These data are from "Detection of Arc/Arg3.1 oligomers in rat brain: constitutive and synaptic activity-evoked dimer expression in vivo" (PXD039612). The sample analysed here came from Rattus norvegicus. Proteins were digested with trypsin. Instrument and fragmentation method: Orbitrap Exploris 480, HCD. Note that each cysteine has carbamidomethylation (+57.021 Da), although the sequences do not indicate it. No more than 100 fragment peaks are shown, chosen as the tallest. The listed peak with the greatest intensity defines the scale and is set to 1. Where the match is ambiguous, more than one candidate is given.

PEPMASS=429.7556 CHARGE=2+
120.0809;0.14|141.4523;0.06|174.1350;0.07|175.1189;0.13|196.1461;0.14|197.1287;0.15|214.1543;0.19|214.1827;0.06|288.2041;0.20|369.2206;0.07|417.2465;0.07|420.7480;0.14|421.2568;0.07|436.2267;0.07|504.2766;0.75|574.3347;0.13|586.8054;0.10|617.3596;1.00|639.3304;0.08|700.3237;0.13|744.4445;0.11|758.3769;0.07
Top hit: QIISELR
Conf.: 99%
PTMs: none; Chemical formula: C37H67N11O12; Calculated monoisotopic mass: 857.4971 Da; Error: -0.5 ppm; Intensity explained: 63%; Cleavages seen: 5 of 6; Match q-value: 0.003
Annotated peaks:
  175.12 y1
  214.15 a2
  288.20 y2
  417.25 y3
  420.75 precursor-H2O^2
  504.28 y4
  617.36 y5